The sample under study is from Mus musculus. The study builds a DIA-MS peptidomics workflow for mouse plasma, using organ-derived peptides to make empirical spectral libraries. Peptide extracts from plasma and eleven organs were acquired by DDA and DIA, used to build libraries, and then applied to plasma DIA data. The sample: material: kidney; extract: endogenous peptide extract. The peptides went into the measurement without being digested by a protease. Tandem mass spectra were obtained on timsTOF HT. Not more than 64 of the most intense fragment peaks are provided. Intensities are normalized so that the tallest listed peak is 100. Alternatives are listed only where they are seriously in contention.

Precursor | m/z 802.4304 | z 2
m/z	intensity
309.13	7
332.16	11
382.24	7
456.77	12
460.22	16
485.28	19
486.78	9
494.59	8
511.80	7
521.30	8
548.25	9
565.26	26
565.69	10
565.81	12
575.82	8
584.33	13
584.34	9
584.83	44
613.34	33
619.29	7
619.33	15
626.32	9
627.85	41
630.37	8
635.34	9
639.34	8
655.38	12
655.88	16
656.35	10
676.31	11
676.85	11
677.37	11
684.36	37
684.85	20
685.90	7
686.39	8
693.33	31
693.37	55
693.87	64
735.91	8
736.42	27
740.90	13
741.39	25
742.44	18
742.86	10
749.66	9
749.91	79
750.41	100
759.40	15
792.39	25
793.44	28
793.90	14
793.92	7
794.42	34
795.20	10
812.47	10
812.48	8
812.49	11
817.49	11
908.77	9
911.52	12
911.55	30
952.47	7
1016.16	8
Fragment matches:
y5+ 565.26
y6+ +Q 693.33
y7+ +V 792.39
b4+ 485.28
b5+ +Q 613.34
b7+ +KA 812.48
b8+ +V 911.55
b10++ +QQ 584.33
b11++ +S 627.85
b12++ +M 693.37
b13++ +L 749.91
y3-H2O+ 332.16
b10-NH3++ 575.82
b11-NH3++ 619.33
b12-H2O++ 684.36
b12-NH3++ 684.85
b13-H2O++ 740.90
b13-NH3++ 741.39
prec-NH3++ 793.92
int. QSML 460.22
b12++ 13C 693.87
b13++ 13C 750.41
Peptide call: RQSLQKAVQQSMLS - high
Elemental formula: C66H118N22O22S | Precursor mass error: -3.1 ppm | Cleavages seen: 9 of 13 | Residues the ladder does not order: R1-L4, K6-A7